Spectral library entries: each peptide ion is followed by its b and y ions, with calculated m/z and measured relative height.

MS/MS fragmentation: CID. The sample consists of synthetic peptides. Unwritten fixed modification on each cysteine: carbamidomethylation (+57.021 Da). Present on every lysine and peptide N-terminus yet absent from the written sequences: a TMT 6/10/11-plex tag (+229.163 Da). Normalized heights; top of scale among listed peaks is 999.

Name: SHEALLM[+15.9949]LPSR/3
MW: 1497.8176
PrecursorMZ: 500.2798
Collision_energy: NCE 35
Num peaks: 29
175.119 20 y1
180.106 20 y3^2
227.634 50 b2^2
236.648 10 y4^2
262.151 20 y2
292.156 320 b3^2
310.165 30 y5^2
317.202 40 b1
327.674 869 b4^2
359.204 370 y3
366.707 190 y6^2
384.216 999 b5^2
423.249 60 y7^2
440.758 250 b6^2
454.261 190 b2
458.768 30 y8^2
472.288 370 y4
514.276 340 b7^2
523.289 10 y9^2
570.818 120 b8^2
583.304 60 b3
619.323 579 y5
654.341 190 b4
662.860 10 b10^2
732.407 310 y6
767.425 160 b5
845.491 120 y7
880.509 30 b6
916.528 40 y8

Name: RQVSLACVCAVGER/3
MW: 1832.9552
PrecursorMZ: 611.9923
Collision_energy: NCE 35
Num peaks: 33
175.119 91 y1
230.629 212 y4^2
257.669 61 b2^2
307.203 30 b3^2
346.163 30 y6^2
350.719 121 b4^2
361.183 242 y3
386.271 91 b1
407.261 272 b5^2
442.779 424 b6^2
460.251 303 y4
475.713 61 y8^2
511.231 61 y9^2
514.330 121 b2
522.795 969 b7^2
531.289 394 y5
567.773 121 y10^2
572.329 424 b8^2
652.344 575 b9^2
687.863 696 b10^2
691.319 999 y6
700.430 61 b4
724.853 394 y13^2
737.397 515 b11^2
765.908 272 b12^2
790.388 454 y7
813.514 121 b5
830.429 787 b13^2
884.552 182 b6
950.418 333 y8
1021.455 212 y9
1044.582 61 b7
1143.651 30 b8

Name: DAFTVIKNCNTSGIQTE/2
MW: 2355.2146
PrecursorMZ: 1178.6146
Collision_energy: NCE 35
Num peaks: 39
345.197 80 b1
416.234 80 b2
490.251 10 y4
563.303 120 b3
634.304 20 y6
664.350 170 b4
674.405 60 b8^2
735.352 60 y7
740.867 20 y11^2
754.421 50 b9^2
763.419 270 b5
797.409 10 y12^2
811.442 110 b10^2
846.943 20 y13^2
849.395 30 y8
861.966 90 b11^2
876.503 240 b6
897.467 40 y14^2
905.482 250 b12^2
933.993 639 b13^2
990.535 859 b14^2
1006.520 20 y16^2
1009.425 60 y9
1054.564 999 b15^2
1105.088 240 b16^2
1123.468 80 y10
1233.761 230 b7
1347.804 90 b8
1480.726 210 y11
1507.834 40 b9
1593.810 130 y12
1621.877 40 b10
1692.879 50 y13
1722.925 50 b11
1793.927 50 y14
1809.957 20 b12
1866.978 10 b13
1940.995 20 y15
1980.062 30 b14

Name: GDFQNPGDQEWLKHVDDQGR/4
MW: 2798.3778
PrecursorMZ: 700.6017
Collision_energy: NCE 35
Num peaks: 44
287.192 20 b1
360.199 230 y3
395.218 20 y8^3
402.219 130 b2
413.694 60 y7^2
432.912 30 y9^3
475.226 130 y4
494.939 130 y10^3
537.953 20 y11^3
549.287 150 b3
580.639 130 y12^3
590.253 230 y5
592.323 230 y8^2
618.981 70 y13^3
637.989 40 y14^3
648.865 120 y9^2
670.339 999 y15^3
677.346 340 b4
689.321 230 y6
704.362 80 b14^3
708.354 10 y16^3
737.385 210 b15^3
741.904 340 y10^2
751.040 20 y17^3
775.727 180 b16^3
791.389 679 b5
800.063 80 y18^3
806.426 190 y11^2
814.069 400 b17^3
826.380 200 y7
838.405 10 y19^3
856.755 60 b18^3
870.455 250 y12^2
875.763 90 b19^3
888.441 10 b6
927.968 320 y13^2
945.463 30 b7
956.479 200 y14^2
987.510 150 b13^2
1005.006 689 y15^2
1056.039 10 b14^2
1060.490 100 b8
1062.027 110 y16^2
1317.591 30 b10

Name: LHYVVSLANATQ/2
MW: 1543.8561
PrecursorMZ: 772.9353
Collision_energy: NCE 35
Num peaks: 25
248.124 40 y2
343.254 10 b1
433.204 20 y4
464.776 50 b6^2
480.313 30 b2
504.241 60 y5
521.318 40 b7^2
556.837 140 b8^2
601.812 10 y11^2
613.858 490 b9^2
617.325 40 y6
643.377 90 b3
649.377 999 b10^2
699.901 420 b11^2
704.357 80 y7
742.445 140 b4
803.426 30 y8
841.513 300 b5
902.494 10 y9
928.545 70 b6
1041.629 110 b7
1112.667 210 b8
1226.709 70 b9
1297.747 110 b10
1398.794 20 b11

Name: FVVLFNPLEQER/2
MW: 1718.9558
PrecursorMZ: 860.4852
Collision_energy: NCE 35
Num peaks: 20
377.239 370 b1
432.220 110 y3
476.307 559 b2
561.263 20 y4
575.375 430 b3
674.347 20 y5
688.460 340 b4
771.400 240 y6
835.528 210 b5
885.442 210 y7
949.571 390 b6
1032.511 509 y8
1046.624 30 b7
1145.595 609 y9
1159.708 110 b8
1244.663 999 y10
1288.750 240 b9
1343.732 280 y11
1416.809 40 b10
1545.851 140 b11

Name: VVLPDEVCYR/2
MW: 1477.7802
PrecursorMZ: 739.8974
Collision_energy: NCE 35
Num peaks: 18
329.239 460 b1
338.182 30 y2
428.307 599 b2
469.705 10 y7^2
498.213 30 y3
526.247 20 y8^2
541.391 849 b3
597.281 350 y4
726.324 999 y5
753.471 709 b5
841.351 40 y6
882.513 330 b6
938.404 959 y7
981.582 170 b7
1051.488 460 y8
1141.612 100 b8
1150.556 669 y9
1304.676 60 b9

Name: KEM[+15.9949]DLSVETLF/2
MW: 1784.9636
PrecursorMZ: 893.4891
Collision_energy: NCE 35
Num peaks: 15
546.312 63 b5^2
587.428 32 b1
589.828 143 b6^2
639.362 190 b7^2
703.884 602 b8^2
716.471 32 b2
754.408 999 b9^2
808.445 32 y7
810.950 904 b10^2
863.506 63 b3
978.533 143 b4
1091.617 48 b5
1178.649 32 b6
1277.718 48 b7
1406.760 32 b8

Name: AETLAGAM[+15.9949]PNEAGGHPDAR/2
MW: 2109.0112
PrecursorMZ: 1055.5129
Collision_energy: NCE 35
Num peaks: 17
430.250 10 b2
458.236 20 y4
531.298 10 b3
644.382 30 b4
709.338 10 y7
715.419 30 b5
772.440 20 b6
780.375 20 y8
843.477 40 b7
990.513 30 b8
1023.460 999 y10
1120.513 50 y11
1267.548 10 y12
1395.607 20 y14
1466.644 10 y15
1652.790 20 b15
1864.870 40 b17

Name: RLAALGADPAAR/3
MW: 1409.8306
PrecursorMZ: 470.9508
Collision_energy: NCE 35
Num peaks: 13
175.119 20 y1
321.218 20 b4^2
377.760 30 b5^2
406.271 20 b6^2
414.246 619 y4
441.790 20 b7^2
456.749 20 y10^2
499.355 999 b2
529.273 20 y5
547.830 20 b9^2
583.348 40 b10^2
618.867 30 b11^2
657.331 30 y7

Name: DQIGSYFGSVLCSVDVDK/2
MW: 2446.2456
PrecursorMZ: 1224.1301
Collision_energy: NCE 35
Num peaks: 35
345.197 110 b1
376.276 839 y1
473.256 559 b2
491.303 270 y2
586.340 440 b3
590.371 999 y3
643.361 330 b4
675.860 10 y10^2
704.371 30 y11^2
705.398 509 y4
730.393 480 b5
804.466 160 y5
891.498 470 y6
893.457 719 b6
988.006 30 y16^2
1040.525 709 b7
1051.529 559 y7
1097.547 330 b8
1164.613 809 y8
1184.578 480 b9
1263.682 240 y9
1283.647 460 b10
1350.714 230 y10
1396.731 490 b11
1407.735 699 y11
1554.803 480 y12
1556.762 370 b12
1643.794 80 b13
1717.867 170 y13
1742.862 110 b14
1804.899 100 y14
1857.889 539 b15
1861.920 370 y15
1956.957 110 b16
1975.004 90 y16

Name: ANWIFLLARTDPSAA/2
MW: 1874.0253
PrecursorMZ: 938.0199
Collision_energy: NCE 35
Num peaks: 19
415.250 10 b2
601.330 30 b3
657.898 20 b9^2
714.414 40 b4
717.353 20 y7
765.935 999 b11^2
788.390 20 y8
857.978 20 b13^2
861.482 30 b5
893.496 60 b14^2
901.474 20 y9
974.566 30 b6
1014.558 20 y10
1087.650 30 b7
1158.687 10 b8
1161.626 40 y11
1274.710 20 y12
1530.863 10 b11
1574.833 10 y14

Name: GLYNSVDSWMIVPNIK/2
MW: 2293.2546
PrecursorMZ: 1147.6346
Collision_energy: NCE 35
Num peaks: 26
376.276 80 y1
400.276 20 b2
489.360 60 y2
563.339 40 b3
603.403 30 y3
677.382 50 b4
700.456 999 y4
764.414 60 b5
799.524 230 y5
863.482 70 b6
912.608 90 y6
978.509 450 b7
1043.648 110 y7
1065.541 100 b8
1229.728 40 y8
1251.621 120 b9
1316.760 200 y9
1382.661 220 b10
1431.787 50 y10
1495.745 340 b11
1530.855 20 y11
1594.814 539 b12
1617.887 20 y12
1731.930 10 y13
1805.909 10 b14
1918.993 20 b15